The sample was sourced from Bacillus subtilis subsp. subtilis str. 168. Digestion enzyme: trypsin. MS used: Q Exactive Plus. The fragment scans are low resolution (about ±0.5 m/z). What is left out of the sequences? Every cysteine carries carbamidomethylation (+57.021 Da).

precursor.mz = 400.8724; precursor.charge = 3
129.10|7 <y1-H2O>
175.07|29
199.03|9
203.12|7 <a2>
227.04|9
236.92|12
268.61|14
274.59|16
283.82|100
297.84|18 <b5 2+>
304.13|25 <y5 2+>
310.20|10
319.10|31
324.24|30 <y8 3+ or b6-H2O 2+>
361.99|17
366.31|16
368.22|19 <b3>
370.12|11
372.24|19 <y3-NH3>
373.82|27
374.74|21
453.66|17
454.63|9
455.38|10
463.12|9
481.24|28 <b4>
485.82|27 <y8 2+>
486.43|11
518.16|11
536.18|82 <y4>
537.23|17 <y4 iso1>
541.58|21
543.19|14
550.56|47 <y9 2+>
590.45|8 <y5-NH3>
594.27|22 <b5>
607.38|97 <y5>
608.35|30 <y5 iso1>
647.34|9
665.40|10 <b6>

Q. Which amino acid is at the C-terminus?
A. That is lysine (K).

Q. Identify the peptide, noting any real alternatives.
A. TEHLLAM[+15.9949]NQK [near certain]